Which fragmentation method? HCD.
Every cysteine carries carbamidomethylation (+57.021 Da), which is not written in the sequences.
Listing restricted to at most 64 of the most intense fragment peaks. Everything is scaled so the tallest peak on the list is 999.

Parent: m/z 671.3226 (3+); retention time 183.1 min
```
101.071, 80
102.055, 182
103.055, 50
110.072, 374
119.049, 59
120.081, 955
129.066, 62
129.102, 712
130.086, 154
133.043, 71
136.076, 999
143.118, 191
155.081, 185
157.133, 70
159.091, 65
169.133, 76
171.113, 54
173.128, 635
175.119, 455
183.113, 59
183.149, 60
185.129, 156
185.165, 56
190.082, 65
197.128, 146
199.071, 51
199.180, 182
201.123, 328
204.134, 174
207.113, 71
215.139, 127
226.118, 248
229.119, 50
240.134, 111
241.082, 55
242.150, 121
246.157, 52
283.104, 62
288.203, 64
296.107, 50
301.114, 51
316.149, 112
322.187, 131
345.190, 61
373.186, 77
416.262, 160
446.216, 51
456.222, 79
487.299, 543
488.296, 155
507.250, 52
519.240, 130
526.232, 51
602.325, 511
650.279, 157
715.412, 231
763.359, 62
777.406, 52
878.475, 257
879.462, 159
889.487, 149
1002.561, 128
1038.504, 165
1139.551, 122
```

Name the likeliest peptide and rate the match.
SIDGQPGAFTCYLDAGLAR
Estimated probability: 99%

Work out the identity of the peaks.
175.12: y1 | 246.16: y2 | 416.26: y4 | 487.30: y5 | 602.33: y6 | 715.41: y7 | 878.48: y8 | 1038.50: y9 | 1139.55: y10 | 201.12: b2 | 316.15: b3 | 183.11: b2-H2O | 173.13: a2 | 129.07: internal GA | 143.12: internal GL-CO | 155.08: internal PG | 157.13: internal LA-CO | 171.11: internal GL | 185.13: internal LA | 226.12: internal QP | 229.12: internal ID | 242.15: internal AGL | 301.11: internal DGQ | 373.19: internal PGAF | 101.07: imm Q | 120.08: imm F | 133.04: imm C(cam) | 136.08: imm Y